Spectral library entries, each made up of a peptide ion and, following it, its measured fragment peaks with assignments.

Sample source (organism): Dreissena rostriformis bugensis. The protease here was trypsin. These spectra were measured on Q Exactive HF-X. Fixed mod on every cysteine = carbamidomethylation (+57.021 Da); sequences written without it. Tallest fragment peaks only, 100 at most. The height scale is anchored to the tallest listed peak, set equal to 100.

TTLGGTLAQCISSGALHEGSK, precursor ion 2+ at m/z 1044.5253
(126.055,40)
(129.102,29) "y1-18"
(130.087,8) "y1-17"
(136.076,7)
(138.055,54)
(144.066,23)
(147.113,15) "y1"
(168.052,7)
(168.065,38)
(175.118,12)
(178.054,8)
(185.092,15) "b2-18"
(186.076,77)
(203.102,41) "b2"
(204.087,95)
(210.025,51)
(214.260,17)
(215.140,8) "int. TL"
(231.098,50)
(244.092,9)
(244.166,21)
(254.151,9)
(291.167,30) "y3"
(294.749,9)
(298.176,23) "b3-18"
(301.524,14)
(311.171,12)
(329.183,17) "int. TLGG"
(343.160,9)
(380.154,13)
(382.210,11)
(410.177,8)
(410.241,13)
(412.220,11) "b5-18"
(420.211,27) "y4"
(423.224,13)
(430.234,8) "b5"
(446.261,10)
(454.299,9)
(485.251,13)
(495.256,26)
(513.267,29) "b6-18"
(531.270,8) "b6"
(557.269,57) "y5"
(590.326,9)
(608.338,20)
(616.355,7)
(626.350,26) "b7-18"
(632.874,14)
(633.381,20)
(644.369,8) "b7"
(670.347,31) "y6"
(679.379,16)
(697.387,29) "b8-18"
(722.846,11) "y14(2+)"
(741.375,10) "y7"
(754.459,9)
(798.405,27) "y8"
(824.484,9)
(825.436,19) "b9-18"
(828.361,10)
(829.908,12) "y16(2+)"
(843.452,10) "b9"
(850.484,11)
(885.436,52) "y9"
(887.439,25)
(934.971,12) "y19-17(2+)"
(943.472,17) "y19(2+)"
(944.463,9)
(954.451,9) "y10-18"
(955.436,9) "y10-17"
(956.504,11)
(972.474,100) "y10"
(1022.535,12)
(1027.501,12)
(1035.507,15) "p-18(2+)"
(1036.012,25) "p-17(2+)"
(1085.561,38) "y11"
(1154.503,9)
(1186.626,29)
(1245.586,74) "y12"
(1355.648,11) "y13-18"
(1356.625,43) "y13-17"
(1363.753,10)
(1373.639,50) "y13"
(1375.643,17)
(1444.690,71) "y14"
(1446.670,21)
(1557.765,23) "y15"
(1559.758,12)
Chance of being right: 99%

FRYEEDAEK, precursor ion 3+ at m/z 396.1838
(101.071,13)
(102.055,48) "Imm-E"
(104.053,20)
(110.071,37)
(112.087,8) "Imm-R-17"
(115.087,6)
(120.072,6)
(120.081,100) "Imm-F"
(129.066,8)
(129.092,6)
(129.102,98) "y1-18"
(130.050,6)
(130.086,42) "y1-17"
(136.076,74) "Imm-Y"
(141.101,6)
(143.118,19)
(147.113,62) "y1"
(156.077,6)
(159.076,9)
(169.060,5)
(173.128,12)
(175.119,31)
(176.034,6)
(186.088,10)
(187.071,8)
(197.128,9)
(197.613,12)
(214.567,6)
(240.134,17)
(245.077,5)
(245.128,6)
(249.098,5)
(258.145,43) "y2-18"
(265.118,5)
(266.124,16)
(276.155,21) "y2"
(284.648,6)
(285.125,8)
(287.118,5)
(287.150,57) "b2-17"
(288.667,6)
(289.161,6)
(303.213,12)
(304.177,39) "b2"
(305.136,6)
(315.162,6)
(323.146,10)
(332.192,11)
(343.172,10)
(347.192,22) "y3"
(369.520,5)
(375.198,6)
(377.202,23)
(394.217,11)
(410.016,6)
(410.083,5)
(421.218,6)
(422.214,61)
(425.212,6)
(439.244,10) "a3"
(442.237,9)
(444.218,11)
(449.215,8) "int. RYE"
(459.269,7)
(462.217,32) "y4"
(463.231,11)
(467.239,18) "b3"
(472.204,21)
(475.756,6)
(490.285,13)
(501.246,6)
(509.761,6)
(511.227,7) "y8-18(2+)"
(520.252,24)
(536.246,9)
(546.300,12)
(553.253,9)
(568.290,21) "a4"
(569.240,15)
(570.295,11)
(571.316,6)
(573.249,9) "y5-18"
(591.261,9) "y5"
(596.284,26) "b4"
(601.307,6)
(602.367,6)
(603.256,6)
(619.325,12)
(623.811,5)
(635.311,7)
(642.351,6)
(671.349,5)
(675.339,16)
(684.283,7)
(693.286,6)
(697.336,6)
(699.340,12)
(725.330,7) "b5"
(803.436,6)
(840.351,6) "b6"
Chance of being right: 99%